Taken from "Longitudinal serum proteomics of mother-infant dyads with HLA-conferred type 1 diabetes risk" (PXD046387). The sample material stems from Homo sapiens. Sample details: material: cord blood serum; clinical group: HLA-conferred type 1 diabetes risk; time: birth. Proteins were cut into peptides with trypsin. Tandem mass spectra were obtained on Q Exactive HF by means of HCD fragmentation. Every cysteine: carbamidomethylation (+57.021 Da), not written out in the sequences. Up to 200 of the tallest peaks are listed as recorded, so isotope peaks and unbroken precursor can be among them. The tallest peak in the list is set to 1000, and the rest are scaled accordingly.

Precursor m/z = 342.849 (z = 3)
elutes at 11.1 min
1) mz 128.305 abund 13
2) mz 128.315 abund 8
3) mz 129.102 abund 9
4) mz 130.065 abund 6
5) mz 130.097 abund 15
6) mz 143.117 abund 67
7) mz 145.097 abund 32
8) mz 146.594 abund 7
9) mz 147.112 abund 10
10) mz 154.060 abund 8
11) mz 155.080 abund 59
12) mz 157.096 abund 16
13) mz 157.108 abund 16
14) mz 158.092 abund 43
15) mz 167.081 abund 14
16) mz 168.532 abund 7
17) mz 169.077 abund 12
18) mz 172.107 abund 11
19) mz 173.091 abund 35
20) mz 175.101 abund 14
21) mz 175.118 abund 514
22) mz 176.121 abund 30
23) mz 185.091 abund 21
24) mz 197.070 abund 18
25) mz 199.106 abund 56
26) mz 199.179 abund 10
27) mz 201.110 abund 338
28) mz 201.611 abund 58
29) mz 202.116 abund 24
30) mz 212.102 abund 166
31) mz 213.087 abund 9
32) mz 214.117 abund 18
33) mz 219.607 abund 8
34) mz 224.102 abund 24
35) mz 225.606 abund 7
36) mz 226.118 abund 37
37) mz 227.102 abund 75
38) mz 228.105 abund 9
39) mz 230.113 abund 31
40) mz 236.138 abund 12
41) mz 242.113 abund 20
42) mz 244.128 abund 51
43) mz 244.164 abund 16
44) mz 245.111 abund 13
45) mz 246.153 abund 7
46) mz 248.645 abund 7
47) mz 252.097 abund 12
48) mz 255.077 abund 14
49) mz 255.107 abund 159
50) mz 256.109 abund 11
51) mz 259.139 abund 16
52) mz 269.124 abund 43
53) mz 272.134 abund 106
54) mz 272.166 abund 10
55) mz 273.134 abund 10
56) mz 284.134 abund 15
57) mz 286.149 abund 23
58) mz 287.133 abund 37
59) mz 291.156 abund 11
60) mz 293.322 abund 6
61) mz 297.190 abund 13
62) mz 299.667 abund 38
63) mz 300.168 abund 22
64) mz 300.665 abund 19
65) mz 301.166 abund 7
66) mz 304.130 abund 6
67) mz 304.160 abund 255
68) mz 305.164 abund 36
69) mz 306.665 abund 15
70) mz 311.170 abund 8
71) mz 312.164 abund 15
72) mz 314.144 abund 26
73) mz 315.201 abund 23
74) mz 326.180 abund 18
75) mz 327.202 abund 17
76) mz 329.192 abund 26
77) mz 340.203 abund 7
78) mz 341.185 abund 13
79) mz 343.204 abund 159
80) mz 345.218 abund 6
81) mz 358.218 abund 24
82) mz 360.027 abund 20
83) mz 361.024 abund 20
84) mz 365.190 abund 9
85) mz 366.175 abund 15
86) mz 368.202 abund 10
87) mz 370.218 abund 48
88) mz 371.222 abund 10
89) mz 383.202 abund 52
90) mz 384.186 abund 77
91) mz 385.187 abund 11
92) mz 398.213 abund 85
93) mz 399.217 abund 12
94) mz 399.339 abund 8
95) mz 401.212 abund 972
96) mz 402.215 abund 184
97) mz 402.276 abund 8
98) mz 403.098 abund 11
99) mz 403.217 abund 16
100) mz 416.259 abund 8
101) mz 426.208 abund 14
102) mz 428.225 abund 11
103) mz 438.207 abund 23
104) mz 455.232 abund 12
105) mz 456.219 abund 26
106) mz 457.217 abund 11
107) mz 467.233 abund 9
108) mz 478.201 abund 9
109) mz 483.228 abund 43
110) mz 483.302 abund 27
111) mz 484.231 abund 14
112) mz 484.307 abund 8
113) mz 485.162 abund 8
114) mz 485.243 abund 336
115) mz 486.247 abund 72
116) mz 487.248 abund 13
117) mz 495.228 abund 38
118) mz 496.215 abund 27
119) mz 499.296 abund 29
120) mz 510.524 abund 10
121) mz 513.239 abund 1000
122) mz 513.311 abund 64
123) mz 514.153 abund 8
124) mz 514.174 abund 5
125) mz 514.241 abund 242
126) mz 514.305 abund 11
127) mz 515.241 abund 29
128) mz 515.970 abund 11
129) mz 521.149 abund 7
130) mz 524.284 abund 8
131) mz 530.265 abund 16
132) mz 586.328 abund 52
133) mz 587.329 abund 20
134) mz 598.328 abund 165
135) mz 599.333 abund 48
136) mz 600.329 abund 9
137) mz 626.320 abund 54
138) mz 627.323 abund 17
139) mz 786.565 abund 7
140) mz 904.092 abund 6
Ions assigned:
- 175.118: y1
- 304.160: y2
- 401.212: y3
- 201.110: y3^2
- 272.134: b2
- 456.219: b4
- 513.239: b5
- 626.320: b6
- 157.108: y1-H2O
- 158.092: y1-NH3
- 286.149: y2-H2O
- 287.133: y2-NH3
- 383.202: y3-H2O
- 384.186: y3-NH3
- 248.645: y4-H2O^2
- 255.107: b2-NH3
- 438.207: b4-H2O
- 219.607: b4-H2O^2
- 495.228: b5-H2O
- 496.215: b5-NH3
- 428.225: a4
- 485.243: a5
- 598.328: a6
- 157.096: int PS-CO
- 167.081: int PS-H2O
- 185.091: int PS
- 199.106: int PE-CO
- 224.102: int PSG-H2O
- 227.102: int PE
- 242.113: int PSG
- 398.213: int RPSG
- 176.121: y1+i
- 201.611: y3^2+i
- 228.105: int PE+i
- 256.109: b2-NH3+i
- 273.134: b2+i
- 305.164: y2+i
- 385.187: y3-NH3+i
- 399.217: int RPSG+i
- 402.215: y3+i
- 403.217: y3+2i
- 486.247: a5+i
- 487.248: a5+2i
- 599.333: a6+i
- 627.323: b6+i
Candidate sequences:
1. DRPSGIPER (99%)
Modifications: none; Molecular formula: C42H71N15O15; Theoretical neutral mass: 1025.5254 Da; Intensity explained: 70%; Bonds covered: 6 of 8; Protein match: Immunoglobulin lambda variable 3-21 (IGLV3-21, P80748); Measured neutral mass: 1025.525 Da